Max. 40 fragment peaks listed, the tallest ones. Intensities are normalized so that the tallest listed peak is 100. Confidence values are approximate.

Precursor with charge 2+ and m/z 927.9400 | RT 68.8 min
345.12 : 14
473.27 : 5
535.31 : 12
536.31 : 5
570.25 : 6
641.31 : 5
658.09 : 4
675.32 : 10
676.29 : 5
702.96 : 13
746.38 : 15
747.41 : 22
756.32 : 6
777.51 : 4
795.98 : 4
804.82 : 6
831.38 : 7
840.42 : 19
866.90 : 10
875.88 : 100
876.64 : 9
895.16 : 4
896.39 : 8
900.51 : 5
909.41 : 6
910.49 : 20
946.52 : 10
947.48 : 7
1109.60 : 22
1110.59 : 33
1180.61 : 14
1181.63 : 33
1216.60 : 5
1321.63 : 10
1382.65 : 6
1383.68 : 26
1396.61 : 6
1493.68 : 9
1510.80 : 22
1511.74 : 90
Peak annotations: b8 = 1109.60, b12 = 1510.80, b5 = 747.41, y8 = 746.38, b9 = 1180.61, y4 = 345.12, b3 = 535.31, y7 = 675.32, b7 = 946.52, b12-NH3 = 1493.68, b7 isotope = 947.48, b11 = 1382.65, y9 = 909.41, y5 = 473.27, y7 isotope = 676.29, b3 isotope = 536.31
Likeliest peptide: (+229.16)-ASFPDQAYAN(+0.98)SQPAAS 0.85
Modifications: a TMT 6/10/11-plex tag on the N-terminus and deamidation on N10; Elemental formula: C78[13C]4H120N19[15N]O29; Calculated mass: 1853.8635 Da; Mass error: +1.1 ppm; Intensity explained: 30%; Bonds covered: 7 of 15; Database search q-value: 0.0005; Protein: Signaling threshold-regulating transmembrane adapter 1 (SIT1, Q9Y3P8); Organism: Homo sapiens; Neutral mass: 1853.865 Da

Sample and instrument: Organism: Homo sapiens. Sample details: run type: fraction series; strain: Jurkat; material: cells; health: T-cell acute lymphoblastic leukemia cell line; time: 4 hours; tmt channels: vehicle (DMSO) x3, ALV1 1 µM, ALV2 1 µM; fraction: 7. The enzyme used for digestion was trypsin. Instrument and fragmentation method: Orbitrap Fusion Lumos, CID. Expect fragment mass errors of up to 0.5 m/z.